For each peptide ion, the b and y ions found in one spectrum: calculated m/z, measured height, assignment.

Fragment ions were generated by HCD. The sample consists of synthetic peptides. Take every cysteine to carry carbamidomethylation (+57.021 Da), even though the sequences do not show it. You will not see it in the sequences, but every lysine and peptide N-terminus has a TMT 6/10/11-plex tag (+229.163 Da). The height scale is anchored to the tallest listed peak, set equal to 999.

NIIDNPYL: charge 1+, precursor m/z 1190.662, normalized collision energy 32
295.165	10	y2
344.213	300	b1
392.218	50	y3
457.297	470	b2
506.261	10	y4
570.381	290	b3
685.408	999	b4
799.451	679	b5
896.504	110	b6
1059.567	130	b7

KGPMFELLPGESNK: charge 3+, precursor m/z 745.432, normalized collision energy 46
294.218	70	b1^2+
322.728	230	b2^2+
371.255	120	b3^2+
376.276	430	y1
430.737	40	y6^2+
436.775	769	b4^2+
490.319	200	y2
510.309	579	b5^2+
574.831	999	b6^2+
577.351	310	y3
587.428	240	b1
631.373	80	b7^2+
644.450	90	b2
706.393	80	y4
763.415	230	y5
860.468	330	y6
872.543	70	b4
973.552	20	y7
1019.611	90	b5
1148.654	120	b6
1261.738	10	b7

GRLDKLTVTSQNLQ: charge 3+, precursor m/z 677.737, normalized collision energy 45
147.076	450	y1
222.150	140	b2^2+
260.160	60	y2
336.206	629	b4^2+
443.293	170	b2
514.834	210	b5^2+
556.377	100	b3
571.377	210	b6^2+
621.900	549	b7^2+
671.404	999	b4
721.958	260	b9^2+
765.474	300	b10^2+
829.504	160	b11^2+
886.525	170	b12^2+

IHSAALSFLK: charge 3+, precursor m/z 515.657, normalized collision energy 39
240.660	210	b2^2+
284.176	539	b3^2+
319.695	899	b4^2+
343.254	140	b1
355.213	999	b5^2+
376.276	869	y1
411.755	40	b6^2+
455.271	40	b7^2+
480.313	160	b2
489.360	759	y2
567.345	110	b3
636.428	360	y3
638.382	210	b4
709.419	440	b5
723.460	559	y4
822.503	50	b6
836.544	80	y5
907.581	70	y6